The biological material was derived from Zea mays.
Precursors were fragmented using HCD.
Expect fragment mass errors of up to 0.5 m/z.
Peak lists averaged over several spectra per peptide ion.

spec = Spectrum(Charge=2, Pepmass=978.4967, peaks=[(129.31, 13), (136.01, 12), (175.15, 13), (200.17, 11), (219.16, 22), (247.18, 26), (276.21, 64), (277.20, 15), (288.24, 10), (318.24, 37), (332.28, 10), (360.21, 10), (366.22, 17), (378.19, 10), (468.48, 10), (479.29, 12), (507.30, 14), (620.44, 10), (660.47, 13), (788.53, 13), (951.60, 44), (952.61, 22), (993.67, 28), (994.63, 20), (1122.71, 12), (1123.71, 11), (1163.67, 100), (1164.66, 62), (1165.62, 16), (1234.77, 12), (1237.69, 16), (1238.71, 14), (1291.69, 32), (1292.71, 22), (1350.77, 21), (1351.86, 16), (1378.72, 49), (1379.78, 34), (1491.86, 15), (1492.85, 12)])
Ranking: {"VFAFLSGAPDYGAGVLDTR": "99%"}
Modifications: none | Formula: C90H134N22O27 | Calculated mass: 1954.9789 Da | Intensity explained: 67% | Residues whose order the peaks leave open: V1-F2, P9-D10, G12-A13, G14-D17
Explained peaks:
| m/z | ion |
|---|---|
| 175.15 | y1 |
| 276.21 | y2 |
| 660.47 | y6 |
| 788.53 | y8 |
| 951.60 | y9 |
| 1163.67 | y11 |
| 1234.77 | y12 |
| 1291.69 | y13 |
| 1378.72 | y14 |
| 1491.86 | y15 |
| 247.18 | b2 |
| 318.24 | b3 |
| 219.16 | a2 |
| 136.01 | immonium Y |
| 952.61 | y9 iso1 |
| 1164.66 | y11 iso1 |
| 1292.71 | y13 iso1 |
| 1379.78 | y14 iso1 |
| 1492.85 | y15 iso1 |